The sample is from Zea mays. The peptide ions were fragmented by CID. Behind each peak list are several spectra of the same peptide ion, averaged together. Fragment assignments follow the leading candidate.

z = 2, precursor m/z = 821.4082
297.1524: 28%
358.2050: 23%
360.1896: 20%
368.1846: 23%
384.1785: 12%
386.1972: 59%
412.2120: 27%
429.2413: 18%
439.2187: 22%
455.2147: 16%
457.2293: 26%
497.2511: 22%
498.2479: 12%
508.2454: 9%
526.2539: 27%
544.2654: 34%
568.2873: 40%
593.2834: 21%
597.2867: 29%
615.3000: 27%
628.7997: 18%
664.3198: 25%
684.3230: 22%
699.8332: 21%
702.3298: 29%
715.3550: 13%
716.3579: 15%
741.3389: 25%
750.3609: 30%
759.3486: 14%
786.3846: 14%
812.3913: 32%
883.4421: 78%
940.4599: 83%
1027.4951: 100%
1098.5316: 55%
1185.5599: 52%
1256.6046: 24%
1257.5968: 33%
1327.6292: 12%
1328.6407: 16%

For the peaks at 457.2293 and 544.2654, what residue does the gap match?
The interval measures 87.0361 and matches serine (S), residue mass 87.0320.

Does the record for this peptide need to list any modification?
Negative.

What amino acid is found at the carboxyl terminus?
R, arginine.

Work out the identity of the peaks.
360.1896 y3, 497.2511 y4, 568.2873 y5, 715.3550 y6, 786.3846 y7, 883.4421 y8, 940.4599 y9, 1027.4951 y10, 1098.5316 y11, 1185.5599 y12, 593.2834 y12^2+, 1256.6046 y13, 628.7997 y13^2+, 1327.6292 y14, 664.3198 y14^2+, 699.8332 y15^2+, 750.3609 y16^2+, 386.1972 b5, 457.2293 b6, 544.2654 b7, 615.3000 b8, 702.3298 b9, 759.3486 b10, 297.1524 b4-H2O, 368.1846 b5-H2O, 439.2187 b6-H2O, 526.2539 b7-H2O, 597.2867 b8-H2O, 684.3230 b9-H2O, 741.3389 b10-H2O, 358.2050 a5, 429.2413 a6, 812.3913 parent-H2O^2+, 498.2479 y4 13C, 1257.5968 y13 13C, 1328.6407 y14 13C

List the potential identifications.
AATAAASASGPAFAHNAR
Est. probability: 0.99
Competing matches: none in contention